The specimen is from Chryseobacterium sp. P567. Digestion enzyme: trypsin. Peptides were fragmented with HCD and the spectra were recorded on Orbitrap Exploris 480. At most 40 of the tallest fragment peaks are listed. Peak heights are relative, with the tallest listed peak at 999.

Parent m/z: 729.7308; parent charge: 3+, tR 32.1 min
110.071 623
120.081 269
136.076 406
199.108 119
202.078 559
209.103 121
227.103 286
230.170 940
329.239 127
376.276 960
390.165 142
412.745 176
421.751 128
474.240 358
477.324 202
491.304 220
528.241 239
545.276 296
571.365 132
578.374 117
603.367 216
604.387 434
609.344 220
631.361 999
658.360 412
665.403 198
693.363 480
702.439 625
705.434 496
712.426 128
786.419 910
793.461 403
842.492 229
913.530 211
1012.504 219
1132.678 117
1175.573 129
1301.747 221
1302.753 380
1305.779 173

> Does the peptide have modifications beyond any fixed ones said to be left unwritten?
Yes. Modification(s): a TMT 6/10/11-plex tag on the N-terminus, deamidation on N2 and a TMT 6/10/11-plex tag on K15.

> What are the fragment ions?
376.276,y1 +K(tmt)
491.304,y2 +D
604.387,y3 +L
705.434,y4 +T
842.492,y5 +H
421.751,y5++
913.530,y6 +A
474.240,b2 +(tmt)-EN(deam)
545.276,b3 +A
658.360,b4 +I
786.419,b5 +Q
1175.573,b8 +PEY
412.745,y5-H2O++
199.108,internal PE-CO
209.103,internal AH
227.103,internal PE
390.165,internal PEY
110.071,immonium H
136.076,immonium Y
230.170,cleaved tag

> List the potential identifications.
(tmt)-EN(deam)AIQPEYVAHTLDK(tmt)
Probability correct: 0.98

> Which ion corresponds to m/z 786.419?
That peak, m/z 786.419, is b5: the first 5 residues (ENAIQ), charge 1+.

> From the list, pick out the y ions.
y1, y2, y3, y4, y5 and y6.

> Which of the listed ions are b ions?
b2, b3, b4, b5 and b8.